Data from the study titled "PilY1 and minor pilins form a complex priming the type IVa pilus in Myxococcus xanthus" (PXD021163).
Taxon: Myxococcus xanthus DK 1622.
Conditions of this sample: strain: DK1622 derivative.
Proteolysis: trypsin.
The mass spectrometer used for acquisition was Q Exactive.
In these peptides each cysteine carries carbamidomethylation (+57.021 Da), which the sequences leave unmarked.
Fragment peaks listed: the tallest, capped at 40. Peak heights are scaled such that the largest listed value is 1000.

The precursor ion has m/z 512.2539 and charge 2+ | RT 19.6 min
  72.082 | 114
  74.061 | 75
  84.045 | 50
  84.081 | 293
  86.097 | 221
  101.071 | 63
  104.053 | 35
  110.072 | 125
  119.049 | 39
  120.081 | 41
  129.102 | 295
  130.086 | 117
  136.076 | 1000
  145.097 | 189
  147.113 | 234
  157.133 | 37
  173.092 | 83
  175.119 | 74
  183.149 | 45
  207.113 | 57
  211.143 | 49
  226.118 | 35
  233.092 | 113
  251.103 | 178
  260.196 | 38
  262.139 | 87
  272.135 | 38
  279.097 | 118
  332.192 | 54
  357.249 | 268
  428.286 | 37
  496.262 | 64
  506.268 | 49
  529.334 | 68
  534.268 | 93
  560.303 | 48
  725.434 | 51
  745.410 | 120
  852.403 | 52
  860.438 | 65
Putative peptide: YDSETAPLK, 0.99
Mods: none | Formula: C45H70N10O17 | Intensity explained: 74% | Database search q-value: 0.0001 | Protein: Adenylate kinase (adk, Q1D754) | Species: Myxococcus xanthus | Measured neutral mass: 1022.493 Da
Fragment assignments: imm(Y) 136.076 | y(1)-H2O 129.102 | imm(K-NH3) 84.081 | y(3) 357.249 | y(1) 147.113 | imm(L/I) 86.097 | internal TA-CO 145.097 | a(2) 251.103 | y(7) 745.410 | b(2) 279.097 | y(1)-NH3 130.086 | internal TA 173.092 | imm(T) 74.061 | y(5) 529.334 | y(8) 860.438 | imm(E-H2O) 84.045 | internal PL 211.143 | internal PL-CO 183.149 | y(2) 260.196 | y(4) 428.286